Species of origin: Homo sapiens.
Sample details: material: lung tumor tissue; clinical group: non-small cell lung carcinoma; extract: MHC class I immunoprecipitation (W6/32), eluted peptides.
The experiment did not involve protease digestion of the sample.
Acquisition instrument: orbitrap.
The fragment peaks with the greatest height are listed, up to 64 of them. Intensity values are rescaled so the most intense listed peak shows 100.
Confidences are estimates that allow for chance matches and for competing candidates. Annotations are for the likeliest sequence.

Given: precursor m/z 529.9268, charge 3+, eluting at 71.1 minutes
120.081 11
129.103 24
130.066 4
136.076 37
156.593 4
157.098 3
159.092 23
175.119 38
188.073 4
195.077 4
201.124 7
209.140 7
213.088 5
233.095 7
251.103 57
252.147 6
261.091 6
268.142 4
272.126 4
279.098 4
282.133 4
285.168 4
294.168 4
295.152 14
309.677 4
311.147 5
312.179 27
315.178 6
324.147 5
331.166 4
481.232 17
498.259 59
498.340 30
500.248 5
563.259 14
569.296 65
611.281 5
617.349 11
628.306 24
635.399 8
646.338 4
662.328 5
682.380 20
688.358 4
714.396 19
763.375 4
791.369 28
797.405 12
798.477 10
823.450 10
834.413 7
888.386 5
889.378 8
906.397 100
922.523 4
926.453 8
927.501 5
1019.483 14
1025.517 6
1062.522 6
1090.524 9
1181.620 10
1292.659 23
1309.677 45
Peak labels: {"175.119": "y(1)", "312.179": "y(2)", "156.593": "y(2)(2+)", "498.259": "y(3)", "569.296": "y(4)", "682.380": "y(5)", "797.405": "y(6)", "926.453": "y(7)", "1025.517": "y(8)", "1181.620": "y(9)", "1309.677": "y(10)", "279.098": "b(2)", "563.259": "b(4)", "282.133": "b(4)(2+)", "662.328": "b(5)", "791.369": "b(6)", "906.397": "b(7)", "1019.483": "b(8)", "1090.524": "b(9)", "294.168": "y(2)-H2O", "295.152": "y(2)-NH3", "481.232": "y(3)-NH3", "1292.659": "y(10)-NH3", "646.338": "y(10)-H2O(2+)", "261.091": "b(2)-H2O", "888.386": "b(7)-H2O", "889.378": "b(7)-NH3", "251.103": "a(2)", "763.375": "a(6)", "1062.522": "a(9)", "285.168": "internal-QR", "324.147": "internal-WH", "500.248": "internal-RVED", "136.076": "imm. Y", "159.092": "imm. W"}
Proposed sequence: DYQRVEDLAWHR
ID confidence: very strong
Could also be: none in contention
Elemental formula: C70H102N22O21
Explained intensity: 74%
Bonds covered: 10 of 11
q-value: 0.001
Precursor neutral mass: 1586.759 Da
Order taken from the database: D1-Y2